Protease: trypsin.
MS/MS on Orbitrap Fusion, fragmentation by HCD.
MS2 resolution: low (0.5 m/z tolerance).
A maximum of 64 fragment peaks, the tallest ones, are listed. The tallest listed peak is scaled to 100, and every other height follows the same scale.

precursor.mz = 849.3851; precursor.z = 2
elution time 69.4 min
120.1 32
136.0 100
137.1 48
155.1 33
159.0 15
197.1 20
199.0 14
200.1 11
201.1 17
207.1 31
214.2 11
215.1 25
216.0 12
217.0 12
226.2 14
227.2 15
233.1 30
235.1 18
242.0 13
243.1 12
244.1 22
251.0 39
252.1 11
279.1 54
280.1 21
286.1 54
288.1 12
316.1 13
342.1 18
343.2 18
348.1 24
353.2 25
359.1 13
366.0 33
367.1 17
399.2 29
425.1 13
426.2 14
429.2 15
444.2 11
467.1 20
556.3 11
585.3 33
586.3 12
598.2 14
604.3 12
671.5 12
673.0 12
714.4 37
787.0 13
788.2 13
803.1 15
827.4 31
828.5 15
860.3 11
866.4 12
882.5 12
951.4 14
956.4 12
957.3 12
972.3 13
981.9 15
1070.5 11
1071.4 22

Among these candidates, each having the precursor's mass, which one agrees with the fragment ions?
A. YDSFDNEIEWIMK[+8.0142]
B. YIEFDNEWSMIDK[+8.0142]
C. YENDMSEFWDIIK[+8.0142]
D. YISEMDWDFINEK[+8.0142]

Candidate A: YDSFDNEIEWIMK[+8.0142]. Matching b and y ions: 10 for A, 2 for B, 1 for C and 1 for D.

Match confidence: confident
Assigned peaks:
mz,ion
120.1,imm. F
155.1,y1
159.0,imm. W
251.0,a2
279.1,b2
286.1,y2
348.1,b3-H2O
366.0,b3
399.2,y3
585.3,y4
586.3,y4 13C
714.4,y5
827.4,y6
828.5,y6 13C
956.4,y7
1070.5,y8